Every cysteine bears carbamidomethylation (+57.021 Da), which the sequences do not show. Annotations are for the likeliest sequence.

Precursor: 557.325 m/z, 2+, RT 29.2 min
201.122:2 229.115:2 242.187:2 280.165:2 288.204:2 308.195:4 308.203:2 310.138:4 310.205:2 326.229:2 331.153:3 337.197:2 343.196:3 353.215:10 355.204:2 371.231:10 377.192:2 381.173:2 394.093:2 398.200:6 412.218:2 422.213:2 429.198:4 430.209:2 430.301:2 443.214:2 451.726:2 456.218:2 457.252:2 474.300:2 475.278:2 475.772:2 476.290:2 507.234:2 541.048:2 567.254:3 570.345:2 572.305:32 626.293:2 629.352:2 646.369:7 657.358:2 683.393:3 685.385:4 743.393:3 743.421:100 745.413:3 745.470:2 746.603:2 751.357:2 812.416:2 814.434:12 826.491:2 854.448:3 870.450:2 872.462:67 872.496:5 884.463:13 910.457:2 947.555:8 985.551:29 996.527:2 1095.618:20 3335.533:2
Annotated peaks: 242.187 b2, 288.204 y2, 353.215 b3-18, 371.231 b3, 457.252 y3-17, 646.369 y5, 743.421 y6, 854.448 y7-18, 872.462 y7, 985.551 y8
Best match: KIEPTAWIR (0.99)
Formula: C52H84N14O13; Calculated monoisotopic mass: 1112.6342 Da; Intensity explained: 54%; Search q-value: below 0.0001; From protein: Uncharacterized protein (BruAb2_0188, Q579Q2); Species: Brucella abortus
Looks chimeric with: DLAEIPDNVK, 2+, precursor 557.29. Ions: 429.198 b4, 572.305 y5, 685.385 y6, 814.434 y7

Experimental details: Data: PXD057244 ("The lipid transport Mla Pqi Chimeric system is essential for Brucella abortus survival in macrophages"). Sample species: Brucella abortus. Sample details: material: cell lysate; extract: Strep-tag affinity pull-down of MpcA (MagStrep XT beads). Proteins were digested with trypsin. MS instrument: timsTOF Pro.